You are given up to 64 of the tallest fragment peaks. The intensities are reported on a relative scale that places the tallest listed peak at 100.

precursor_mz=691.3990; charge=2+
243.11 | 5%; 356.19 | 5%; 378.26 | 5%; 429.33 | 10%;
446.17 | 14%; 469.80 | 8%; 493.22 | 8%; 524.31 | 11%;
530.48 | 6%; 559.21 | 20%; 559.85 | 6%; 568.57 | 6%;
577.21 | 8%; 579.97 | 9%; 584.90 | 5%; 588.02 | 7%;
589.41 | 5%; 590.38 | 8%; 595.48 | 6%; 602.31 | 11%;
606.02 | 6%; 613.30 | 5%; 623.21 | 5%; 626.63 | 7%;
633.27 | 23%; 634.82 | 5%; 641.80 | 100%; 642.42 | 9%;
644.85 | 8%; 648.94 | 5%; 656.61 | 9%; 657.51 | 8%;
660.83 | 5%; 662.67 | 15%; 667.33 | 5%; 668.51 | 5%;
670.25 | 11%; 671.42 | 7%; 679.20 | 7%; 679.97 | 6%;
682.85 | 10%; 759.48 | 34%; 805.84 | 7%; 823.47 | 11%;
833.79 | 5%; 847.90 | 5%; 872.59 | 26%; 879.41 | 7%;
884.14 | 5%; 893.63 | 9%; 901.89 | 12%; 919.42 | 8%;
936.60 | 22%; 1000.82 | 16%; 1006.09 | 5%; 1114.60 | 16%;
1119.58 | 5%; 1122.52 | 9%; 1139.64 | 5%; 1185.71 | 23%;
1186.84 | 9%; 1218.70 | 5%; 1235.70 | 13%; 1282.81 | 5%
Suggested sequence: VPANQLAEIWLK
Reliability: 0.99
Lower-ranked matches: -
Elemental formula: C65H104N16O17
Theoretical neutral mass: 1380.7765 Da
Error: +5.0 ppm
Share of listed intensity explained: 48%
Backbone bonds with an ion: 10 of 11
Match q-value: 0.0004
Protein match: Myoferlin (MYOF, A0A8C0N0J5)
Residues: 669-680
Organism: Canis lupus
Neutral mass: 1380.783 Da
Order not shown by the fragments: A7-E8
Interpreted peaks:
429.33,y_3-NH3
446.17,y_3
493.22,b_5-NH3
595.48,a_6
641.80,y_11++
759.48,y_6
823.47,b_8
872.59,y_7
936.60,b_9
1000.82,y_8
1114.60,y_9
1122.52,b_10
1185.71,y_10
1186.84,y_10 isotope
1218.70,b_11-NH3
1235.70,b_11
1282.81,y_11

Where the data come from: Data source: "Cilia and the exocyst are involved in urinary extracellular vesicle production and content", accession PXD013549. The sample originates from Canis lupus familiaris. Experimental condition: strain: MDCK; material: extracellular vesicles from conditioned medium; medium: MEM with 5% exosome-depleted FBS; extract: ultracentrifugation pellet, tryptic digest. Digest: trypsin. Run on LTQ Orbitrap Elite. The fragment scans are low resolution (about ±0.5 m/z).